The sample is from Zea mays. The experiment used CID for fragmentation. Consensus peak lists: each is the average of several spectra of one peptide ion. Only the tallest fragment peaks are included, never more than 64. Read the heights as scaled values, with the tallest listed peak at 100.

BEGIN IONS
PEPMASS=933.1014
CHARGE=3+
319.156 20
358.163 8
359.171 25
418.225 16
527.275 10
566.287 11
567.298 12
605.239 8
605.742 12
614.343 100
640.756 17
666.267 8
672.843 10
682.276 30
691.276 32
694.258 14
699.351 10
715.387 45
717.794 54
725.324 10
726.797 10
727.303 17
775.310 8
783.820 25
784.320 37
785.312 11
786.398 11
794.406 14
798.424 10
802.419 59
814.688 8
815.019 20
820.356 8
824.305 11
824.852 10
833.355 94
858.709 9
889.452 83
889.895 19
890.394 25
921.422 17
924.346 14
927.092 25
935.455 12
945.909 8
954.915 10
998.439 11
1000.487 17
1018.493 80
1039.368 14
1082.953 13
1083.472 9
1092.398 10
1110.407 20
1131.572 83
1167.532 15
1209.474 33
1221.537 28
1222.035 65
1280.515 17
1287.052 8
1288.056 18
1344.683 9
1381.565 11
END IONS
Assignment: TDSEGGFETDAVATAN[Deamidated]VLESSTPVVDGK
Assignment confidence: 99%
Mods: deamidation on N16
Share of listed intensity explained: 46%
Order not shown by the fragments: T1-F7, E8-T9, A15-V17, P23-V24, D26-K28
Fragment annotation:
* 319.156 = y3
* 418.225 = y4
* 614.343 = y6
* 715.387 = y7
* 802.419 = y8
* 889.452 = y9
* 1018.493 = y10
* 1131.572 = y11
* 566.287 = y11^2
* 694.258 = b7
* 924.346 = b9
* 1039.368 = b10
* 1110.407 = b11
* 1209.474 = b12
* 1280.515 = b13
* 1381.565 = b14
* 1000.487 = y10-H2O
* 1092.398 = b11-H2O
* 666.267 = a7
* 927.092 = parent-H2O^3